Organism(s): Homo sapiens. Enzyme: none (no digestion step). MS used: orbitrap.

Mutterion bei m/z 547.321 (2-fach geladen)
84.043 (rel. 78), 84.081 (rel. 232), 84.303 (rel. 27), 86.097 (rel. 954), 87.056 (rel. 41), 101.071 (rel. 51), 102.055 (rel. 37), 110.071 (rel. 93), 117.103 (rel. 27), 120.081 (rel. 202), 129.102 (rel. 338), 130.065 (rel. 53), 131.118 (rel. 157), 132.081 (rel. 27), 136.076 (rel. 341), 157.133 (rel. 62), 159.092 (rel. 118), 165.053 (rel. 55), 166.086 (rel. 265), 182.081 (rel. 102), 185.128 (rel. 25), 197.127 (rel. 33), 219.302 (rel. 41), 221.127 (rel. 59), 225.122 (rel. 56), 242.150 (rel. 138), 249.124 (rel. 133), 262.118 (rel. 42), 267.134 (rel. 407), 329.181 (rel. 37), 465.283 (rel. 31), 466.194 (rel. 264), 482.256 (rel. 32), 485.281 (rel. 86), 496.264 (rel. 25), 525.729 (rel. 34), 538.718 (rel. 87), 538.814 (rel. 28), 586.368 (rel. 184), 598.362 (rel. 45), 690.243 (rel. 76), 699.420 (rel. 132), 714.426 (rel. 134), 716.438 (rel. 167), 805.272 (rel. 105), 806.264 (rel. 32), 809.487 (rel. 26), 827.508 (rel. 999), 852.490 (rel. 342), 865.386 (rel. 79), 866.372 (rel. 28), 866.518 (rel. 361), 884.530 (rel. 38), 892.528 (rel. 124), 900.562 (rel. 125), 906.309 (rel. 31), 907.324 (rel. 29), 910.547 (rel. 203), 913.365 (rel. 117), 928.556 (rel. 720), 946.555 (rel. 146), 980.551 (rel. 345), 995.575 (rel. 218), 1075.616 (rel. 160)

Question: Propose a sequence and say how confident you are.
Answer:
  IQSRITKTF 99%

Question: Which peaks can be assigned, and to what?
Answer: 84.043 Q-NH3 immonium, 84.081 K-NH3 immonium, 86.097 L/I immonium, 101.071 Q immonium, 120.081 F immonium, 166.086 y1, 225.122 b2-NH3, 242.150 b2, 249.124 y2-H2O, 267.134 y2, 329.181 b3, 485.281 b4, 538.814 precursor-NH3^2+, 598.362 b5, 699.420 b6, 809.487 b7-H2O, 827.508 b7, 852.490 y7, 900.562 a8, 910.547 b8-H2O, 928.556 b8, 980.551 y8

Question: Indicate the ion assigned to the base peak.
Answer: Peak at m/z 827.508, assigned b7: the first 7 residues (IQSRITK), charge 1+.